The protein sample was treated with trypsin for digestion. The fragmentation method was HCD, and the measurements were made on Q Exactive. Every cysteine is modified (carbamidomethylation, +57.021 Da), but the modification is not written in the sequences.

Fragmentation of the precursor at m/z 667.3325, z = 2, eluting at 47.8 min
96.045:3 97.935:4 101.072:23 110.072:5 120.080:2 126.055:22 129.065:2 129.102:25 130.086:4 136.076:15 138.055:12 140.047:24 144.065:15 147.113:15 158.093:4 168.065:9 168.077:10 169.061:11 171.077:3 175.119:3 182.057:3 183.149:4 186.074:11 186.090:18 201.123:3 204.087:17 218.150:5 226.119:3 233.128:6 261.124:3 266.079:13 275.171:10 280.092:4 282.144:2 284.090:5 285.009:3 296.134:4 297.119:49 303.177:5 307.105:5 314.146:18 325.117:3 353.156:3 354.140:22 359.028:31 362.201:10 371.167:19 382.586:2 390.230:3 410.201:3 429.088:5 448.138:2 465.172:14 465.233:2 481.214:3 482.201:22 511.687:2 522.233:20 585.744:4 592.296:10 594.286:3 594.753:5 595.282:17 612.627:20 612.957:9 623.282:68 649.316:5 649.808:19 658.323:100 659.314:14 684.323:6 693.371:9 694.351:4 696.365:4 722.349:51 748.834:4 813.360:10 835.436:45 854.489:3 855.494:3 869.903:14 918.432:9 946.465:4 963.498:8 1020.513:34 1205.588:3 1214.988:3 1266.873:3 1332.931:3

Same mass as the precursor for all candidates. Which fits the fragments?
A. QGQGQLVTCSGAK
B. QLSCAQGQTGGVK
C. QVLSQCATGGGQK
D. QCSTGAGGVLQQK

QGQGQLVTCSGAK (A). The matched b and y ions number 14 for A, 2 for B, 3 for C and 3 for D.

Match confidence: 99%
Ions assigned: a1 101.072 | internal GA 129.065 | y1-H2O 129.102 | y1-NH3 130.086 | y1 147.113 | a2 158.093 | b2-H2O 168.077 | b2-NH3 169.061 | b2 186.090 | y2-NH3 201.123 | y2 218.150 | y3 275.171 | b3-H2O 296.134 | b3-NH3 297.119 | b3 314.146 | b4-H2O 353.156 | b4-NH3 354.140 | y4 362.201 | b4 371.167 | b5-H2O 481.214 | b5-NH3 482.201 | y5 522.233 | b6-NH3 595.282 | y6 623.282 | precursor-H2O^2 658.323 | b7-H2O 693.371 | b7-NH3 694.351 | y7 722.349 | y8 835.436 | y9-NH3 946.465 | y9 963.498 | y10 1020.513 | y12 1205.588